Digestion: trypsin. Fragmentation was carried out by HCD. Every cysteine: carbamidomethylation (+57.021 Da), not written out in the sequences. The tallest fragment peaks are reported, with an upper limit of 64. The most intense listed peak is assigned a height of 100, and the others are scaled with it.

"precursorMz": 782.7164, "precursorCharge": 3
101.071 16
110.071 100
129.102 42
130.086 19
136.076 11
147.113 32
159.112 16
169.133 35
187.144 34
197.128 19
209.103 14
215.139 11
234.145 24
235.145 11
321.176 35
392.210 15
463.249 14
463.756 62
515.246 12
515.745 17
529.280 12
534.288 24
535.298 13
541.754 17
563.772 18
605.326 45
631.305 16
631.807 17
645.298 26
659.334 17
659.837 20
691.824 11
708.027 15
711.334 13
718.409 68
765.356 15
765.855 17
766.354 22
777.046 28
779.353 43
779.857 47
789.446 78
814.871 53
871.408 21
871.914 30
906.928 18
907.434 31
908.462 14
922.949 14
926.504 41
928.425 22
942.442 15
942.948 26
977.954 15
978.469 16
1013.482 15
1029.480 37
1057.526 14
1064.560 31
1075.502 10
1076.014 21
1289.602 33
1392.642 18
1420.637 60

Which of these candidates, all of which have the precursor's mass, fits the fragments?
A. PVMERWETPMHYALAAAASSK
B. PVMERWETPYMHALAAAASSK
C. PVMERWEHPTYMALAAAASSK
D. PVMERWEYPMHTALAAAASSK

Answer: B
Totals of matched b and y ions: 23 for A, 30 for B, 19 for C and 19 for D.

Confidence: 0.99
Fragment ions:
110.071  immonium H
129.102  y1-H2O
130.086  y1-NH3
136.076  immonium Y
147.113  y1
169.133  a2
197.128  b2
209.103  int(HA)
234.145  y2
321.176  y3
392.210  y4
463.249  y5
463.756  y10++
515.246  b8++
529.280  y11++
534.288  y6
563.772  b9++
605.326  y7
645.298  b10++
659.334  y13++
659.837  y13++ M+1
718.409  y8
765.855  y15-NH3++
766.354  y15-NH3++ M+1
777.046  parent-NH3+++
779.353  b12++
779.857  b12++ M+1
789.446  y9
814.871  b13++
871.408  b14++
871.914  b14++ M+1
906.928  b15++
907.434  b15++ M+1
926.504  y10
928.425  b7
942.442  b16++
942.948  b16++ M+1
977.954  b17++
1013.482  b18++
1029.480  b8
1057.526  y11
1075.502  y19++
1289.602  b10
1392.642  a11
1420.637  b11